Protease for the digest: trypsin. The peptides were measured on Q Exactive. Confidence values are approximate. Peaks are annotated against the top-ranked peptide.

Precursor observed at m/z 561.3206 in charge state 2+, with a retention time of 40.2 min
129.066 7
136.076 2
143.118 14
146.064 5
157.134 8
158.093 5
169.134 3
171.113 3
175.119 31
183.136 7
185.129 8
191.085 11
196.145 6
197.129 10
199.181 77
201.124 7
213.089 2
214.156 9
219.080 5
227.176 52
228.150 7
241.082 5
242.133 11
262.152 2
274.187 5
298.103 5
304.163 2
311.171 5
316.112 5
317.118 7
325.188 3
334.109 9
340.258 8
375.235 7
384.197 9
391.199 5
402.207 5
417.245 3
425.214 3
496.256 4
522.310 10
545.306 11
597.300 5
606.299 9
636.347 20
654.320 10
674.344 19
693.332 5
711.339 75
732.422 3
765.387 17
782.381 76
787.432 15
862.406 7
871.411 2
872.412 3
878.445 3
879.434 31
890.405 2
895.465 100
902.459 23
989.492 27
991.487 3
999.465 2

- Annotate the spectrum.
  y1 (175.119), y2 (262.152), y3 (425.214), y4 (496.256), y5 (597.300), y6 (654.320), y7 (711.339), y8 (782.381), y9 (895.465), b2 (227.176), b3 (340.258), y1-NH3 (158.093), y7-H2O (693.332), y9-NH3 (878.445), a2 (199.181), int AG (129.066), int LA-CO (157.134), int LA (185.129), Imm-Y (136.076)

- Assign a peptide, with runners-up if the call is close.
  LILAGGTAYSR (0.99)